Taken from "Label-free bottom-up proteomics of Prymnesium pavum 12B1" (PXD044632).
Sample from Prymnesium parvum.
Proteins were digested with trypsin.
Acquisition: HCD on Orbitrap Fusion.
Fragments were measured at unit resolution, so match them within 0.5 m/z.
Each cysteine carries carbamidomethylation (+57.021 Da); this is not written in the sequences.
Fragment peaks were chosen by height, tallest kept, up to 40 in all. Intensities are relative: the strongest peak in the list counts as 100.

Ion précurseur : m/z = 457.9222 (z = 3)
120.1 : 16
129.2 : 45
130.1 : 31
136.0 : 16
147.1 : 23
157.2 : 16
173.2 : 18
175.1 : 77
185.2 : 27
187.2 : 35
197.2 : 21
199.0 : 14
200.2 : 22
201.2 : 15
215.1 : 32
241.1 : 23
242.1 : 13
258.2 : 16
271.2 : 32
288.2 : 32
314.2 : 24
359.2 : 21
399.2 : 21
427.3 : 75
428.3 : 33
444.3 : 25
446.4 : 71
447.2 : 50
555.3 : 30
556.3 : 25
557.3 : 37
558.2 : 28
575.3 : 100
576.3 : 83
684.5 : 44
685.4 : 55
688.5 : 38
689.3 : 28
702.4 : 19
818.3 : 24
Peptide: KAGGIQEIESAIR
Est. probability: 99%
PTMs: none; Formula: C58H102N18O20; Precursor mass error: -5.1 ppm; Matched intensity: 45%; Backbone bonds with an ion: 11 of 12; Protein match: Glutamine synthetase (AB1Y20_018970, A0AB34JR10); Taxon: Prymnesium parvum; Neutral mass: 1370.745 Da
Peaks accounted for: {"129.2": "b3++", "157.2": "y1-H2O", "175.1": "y1", "200.2": "b2", "288.2": "y2", "314.2": "b4", "359.2": "y3", "399.2": "b8++", "427.3": "b5", "446.4": "y4", "555.3": "b6", "575.3": "y5", "684.5": "b7", "688.5": "y6"}